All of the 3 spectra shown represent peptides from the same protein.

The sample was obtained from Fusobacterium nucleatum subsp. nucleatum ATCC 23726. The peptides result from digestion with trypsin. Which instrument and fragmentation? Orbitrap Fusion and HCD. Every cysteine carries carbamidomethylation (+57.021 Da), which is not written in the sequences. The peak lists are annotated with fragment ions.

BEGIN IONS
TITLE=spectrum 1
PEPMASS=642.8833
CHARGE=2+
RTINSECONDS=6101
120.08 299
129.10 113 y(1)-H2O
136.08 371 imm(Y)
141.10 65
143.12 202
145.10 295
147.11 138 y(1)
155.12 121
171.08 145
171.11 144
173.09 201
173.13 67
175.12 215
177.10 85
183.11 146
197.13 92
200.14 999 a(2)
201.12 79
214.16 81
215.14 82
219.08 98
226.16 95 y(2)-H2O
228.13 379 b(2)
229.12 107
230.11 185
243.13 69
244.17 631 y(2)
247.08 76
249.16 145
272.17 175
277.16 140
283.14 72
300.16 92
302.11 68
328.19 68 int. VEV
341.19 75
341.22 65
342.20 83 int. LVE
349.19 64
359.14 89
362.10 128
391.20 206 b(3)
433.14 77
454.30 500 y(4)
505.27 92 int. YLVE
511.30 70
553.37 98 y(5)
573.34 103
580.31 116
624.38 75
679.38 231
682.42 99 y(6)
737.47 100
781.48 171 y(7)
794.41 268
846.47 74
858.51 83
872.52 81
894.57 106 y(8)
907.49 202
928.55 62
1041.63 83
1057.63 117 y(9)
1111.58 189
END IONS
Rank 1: NIYLVEVPLPK (confidence 0.99)
Apparently also in the isolation window: TAGFLDVYIER [z=2] - b(2) 173.09, y(1) 175.12, b(3) 230.11, y(4) 580.31, y(5) 679.38, y(6) 794.41, y(7) 907.49, y(9) 1111.58

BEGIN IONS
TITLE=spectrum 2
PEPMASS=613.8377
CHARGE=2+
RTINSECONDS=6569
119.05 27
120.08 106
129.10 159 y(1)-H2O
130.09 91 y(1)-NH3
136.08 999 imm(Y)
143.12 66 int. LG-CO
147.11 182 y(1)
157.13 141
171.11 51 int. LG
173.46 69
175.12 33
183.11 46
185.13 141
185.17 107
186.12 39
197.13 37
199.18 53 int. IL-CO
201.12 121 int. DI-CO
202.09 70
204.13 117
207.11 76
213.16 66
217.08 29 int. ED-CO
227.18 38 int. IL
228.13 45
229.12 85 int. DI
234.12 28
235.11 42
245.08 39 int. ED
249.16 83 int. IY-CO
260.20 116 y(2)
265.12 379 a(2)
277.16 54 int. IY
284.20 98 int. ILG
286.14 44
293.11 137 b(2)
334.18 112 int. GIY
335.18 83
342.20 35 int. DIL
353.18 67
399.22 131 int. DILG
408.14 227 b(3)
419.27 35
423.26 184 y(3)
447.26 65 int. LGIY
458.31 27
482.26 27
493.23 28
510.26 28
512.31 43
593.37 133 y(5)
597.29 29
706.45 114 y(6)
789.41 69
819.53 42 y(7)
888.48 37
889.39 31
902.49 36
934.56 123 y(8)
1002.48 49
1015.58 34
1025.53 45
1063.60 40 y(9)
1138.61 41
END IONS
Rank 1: YEDILGIYLK (confidence 0.99)

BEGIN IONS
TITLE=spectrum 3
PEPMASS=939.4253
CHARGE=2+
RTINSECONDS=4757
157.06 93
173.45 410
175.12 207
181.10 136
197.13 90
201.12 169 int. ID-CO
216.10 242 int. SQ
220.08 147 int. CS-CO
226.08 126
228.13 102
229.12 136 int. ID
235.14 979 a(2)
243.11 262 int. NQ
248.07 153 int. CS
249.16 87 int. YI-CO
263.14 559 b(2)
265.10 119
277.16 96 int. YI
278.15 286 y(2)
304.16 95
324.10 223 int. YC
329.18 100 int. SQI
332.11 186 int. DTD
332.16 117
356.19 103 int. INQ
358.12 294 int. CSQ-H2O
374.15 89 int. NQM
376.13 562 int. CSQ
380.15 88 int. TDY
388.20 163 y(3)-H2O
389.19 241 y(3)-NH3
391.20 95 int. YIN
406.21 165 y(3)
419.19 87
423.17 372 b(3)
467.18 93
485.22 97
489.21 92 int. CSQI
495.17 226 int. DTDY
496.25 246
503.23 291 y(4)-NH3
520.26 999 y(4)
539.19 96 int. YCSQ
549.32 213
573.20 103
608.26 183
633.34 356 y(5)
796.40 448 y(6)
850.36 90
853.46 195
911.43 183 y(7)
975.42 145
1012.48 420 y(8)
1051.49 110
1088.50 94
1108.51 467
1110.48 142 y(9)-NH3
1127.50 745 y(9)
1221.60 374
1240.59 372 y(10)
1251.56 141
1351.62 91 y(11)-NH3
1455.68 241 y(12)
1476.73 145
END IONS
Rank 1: VYCSQIDTDYINQMK (confidence 0.99)
Apparently also in the isolation window: AGVDDSILGSTTEVTEER [z=2] - y(1) 175.12, b(3) 228.13, y(2) 304.16, y(9) 1051.49, y(10) 1108.51, y(11) 1221.60

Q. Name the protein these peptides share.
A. Metallo-beta-lactamase domain protein (HMPREF0397_1738, D5REV3).

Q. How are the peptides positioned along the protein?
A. NIYLVEVPLPK (8-18), VYCSQIDTDYINQMK (91-105), YEDILGIYLK (205-214).

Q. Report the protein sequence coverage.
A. Coverage 11% (36/326 residues).